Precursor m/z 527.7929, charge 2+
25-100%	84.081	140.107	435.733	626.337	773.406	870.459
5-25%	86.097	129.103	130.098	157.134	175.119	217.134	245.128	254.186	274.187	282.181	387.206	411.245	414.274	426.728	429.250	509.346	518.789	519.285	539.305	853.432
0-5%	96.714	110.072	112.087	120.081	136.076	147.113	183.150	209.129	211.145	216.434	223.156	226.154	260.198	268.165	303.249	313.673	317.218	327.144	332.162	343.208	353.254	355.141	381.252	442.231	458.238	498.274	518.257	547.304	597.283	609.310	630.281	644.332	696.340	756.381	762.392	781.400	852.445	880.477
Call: TQKATNHVR [likely, 80%]
Measured neutral mass: 1053.571 Da
Peak labels: 84.081 K-NH3 immonium, 110.072 H immonium, 112.087 R-NH3 immonium, 175.119 y1, 274.187 y2, 313.673 y5++, 411.245 y3, 429.250 b4, 518.789 parent-H2O++, 519.285 parent-NH3++, 609.310 y5-NH3, 626.337 y5, 644.332 b6, 781.400 b7, 880.477 b8

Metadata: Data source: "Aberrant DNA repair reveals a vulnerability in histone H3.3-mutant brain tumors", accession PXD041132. The sample under study is from Homo sapiens. Experimental condition: strain: U2OS; material: cells (histone gel bands from total extract). For digestion, trypsin was used. Fragmentation was carried out by HCD, with Q Exactive HF as the instrument.